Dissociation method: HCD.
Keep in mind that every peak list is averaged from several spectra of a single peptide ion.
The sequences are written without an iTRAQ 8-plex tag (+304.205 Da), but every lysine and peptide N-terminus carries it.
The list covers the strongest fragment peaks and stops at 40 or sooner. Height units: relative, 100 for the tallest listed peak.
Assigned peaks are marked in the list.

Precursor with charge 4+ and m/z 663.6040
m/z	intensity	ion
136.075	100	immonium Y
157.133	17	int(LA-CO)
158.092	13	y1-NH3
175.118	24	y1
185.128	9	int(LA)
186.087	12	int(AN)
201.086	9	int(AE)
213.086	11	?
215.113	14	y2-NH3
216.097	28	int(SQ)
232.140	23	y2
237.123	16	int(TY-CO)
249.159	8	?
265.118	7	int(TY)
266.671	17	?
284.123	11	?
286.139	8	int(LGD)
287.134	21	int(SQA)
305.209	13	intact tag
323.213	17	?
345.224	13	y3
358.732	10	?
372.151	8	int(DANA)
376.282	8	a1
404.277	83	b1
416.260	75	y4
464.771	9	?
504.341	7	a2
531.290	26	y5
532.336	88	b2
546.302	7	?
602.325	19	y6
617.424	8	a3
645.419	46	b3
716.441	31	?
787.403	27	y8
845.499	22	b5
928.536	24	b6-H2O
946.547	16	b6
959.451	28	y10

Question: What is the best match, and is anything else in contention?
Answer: {"VQLAETYLSQAALGDANADAIGR": "99%"}